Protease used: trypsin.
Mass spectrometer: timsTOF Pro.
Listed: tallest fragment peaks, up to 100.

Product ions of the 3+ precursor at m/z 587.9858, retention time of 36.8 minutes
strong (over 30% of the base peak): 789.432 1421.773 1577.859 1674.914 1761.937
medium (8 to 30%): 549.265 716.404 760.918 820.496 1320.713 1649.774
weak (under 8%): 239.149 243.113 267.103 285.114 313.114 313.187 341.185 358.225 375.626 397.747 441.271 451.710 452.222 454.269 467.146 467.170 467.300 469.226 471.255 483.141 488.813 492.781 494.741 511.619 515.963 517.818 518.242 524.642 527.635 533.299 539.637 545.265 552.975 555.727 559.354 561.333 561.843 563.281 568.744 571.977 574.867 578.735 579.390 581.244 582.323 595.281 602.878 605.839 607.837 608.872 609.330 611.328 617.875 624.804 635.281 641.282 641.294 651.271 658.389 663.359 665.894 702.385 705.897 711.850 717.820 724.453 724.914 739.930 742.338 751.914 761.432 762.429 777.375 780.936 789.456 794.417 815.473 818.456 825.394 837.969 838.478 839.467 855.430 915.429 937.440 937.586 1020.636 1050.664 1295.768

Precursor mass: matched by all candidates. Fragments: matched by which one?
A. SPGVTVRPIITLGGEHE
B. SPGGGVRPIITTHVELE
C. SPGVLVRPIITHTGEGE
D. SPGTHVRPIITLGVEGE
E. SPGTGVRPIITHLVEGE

Pick A, SPGVTVRPIITLGGEHE.

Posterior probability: 0.99
Peak identities: 285.114 (y2+); 313.187 (a4+); 341.185 (b4+); 454.269 (b9++); 561.333 (b11++); 582.323 (precursor-NH3+++); 608.872 (b12-H2O++); 611.328 (y11++); 617.875 (b12++); 641.294 (y6+); 665.894 (b14-H2O++); 702.385 (y13-H2O++); 742.338 (y7+); 751.914 (y14-H2O++); 760.918 (y14++); 780.936 (y15-NH3++); 789.432 (y15++); 837.969 (y16++); 838.478 (y16++ isotope); 855.430 (y8+); 1020.636 (b10+); 1320.713 (y12+); 1421.773 (y13+); 1577.859 (y15+); 1674.914 (y16+); 1761.937 (precursor+)